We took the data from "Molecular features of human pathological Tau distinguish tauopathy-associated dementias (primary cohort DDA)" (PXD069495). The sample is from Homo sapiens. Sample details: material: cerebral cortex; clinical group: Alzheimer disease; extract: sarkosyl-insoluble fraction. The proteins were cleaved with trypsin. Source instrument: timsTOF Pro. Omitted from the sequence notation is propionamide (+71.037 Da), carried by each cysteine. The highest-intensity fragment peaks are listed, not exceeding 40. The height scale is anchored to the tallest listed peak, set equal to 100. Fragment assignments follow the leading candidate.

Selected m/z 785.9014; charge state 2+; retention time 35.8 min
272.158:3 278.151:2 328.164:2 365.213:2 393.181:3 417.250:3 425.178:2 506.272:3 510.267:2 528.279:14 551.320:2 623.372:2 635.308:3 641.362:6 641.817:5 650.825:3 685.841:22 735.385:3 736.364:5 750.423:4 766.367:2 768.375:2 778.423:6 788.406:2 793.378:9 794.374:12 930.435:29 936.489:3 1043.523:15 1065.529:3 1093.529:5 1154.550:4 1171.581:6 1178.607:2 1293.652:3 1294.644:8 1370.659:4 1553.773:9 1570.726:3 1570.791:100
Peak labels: 278.151 y2 | 393.181 y3 | 506.272 y4 | 635.308 y5 | 736.364 y6 | 793.378 y7 | 930.435 y8 | 1043.523 y9 | 1171.581 y10 | 1370.659 y12 | 685.841 y12^2 | 735.385 y13^2 | 272.158 b3 | 528.279 b5 | 641.362 b6 | 778.423 b7 | 936.489 b9 | 1065.529 b10 | 1178.607 b11 | 1293.652 b12 | 1154.550 y10-NH3 | 641.817 y11-NH3^2 | 510.267 b5-H2O | 750.423 a7 | 1570.791 parent | 328.164 internal AQQ | 425.178 internal HGTE
Call: TVAQQIHGTEIDMK
Reliability: firm
Runners-up: none in contention
Formula: C66H111N19O23S; Monoisotopic mass: 1569.7821 Da; Precursor mass error: +3.9 ppm; Matched intensity: 83%; Cleavages seen: 12 of 13; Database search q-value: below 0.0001; Protein's organism: Homo sapiens; Neutral mass: 1569.788 Da; Order taken from the database: M13-K14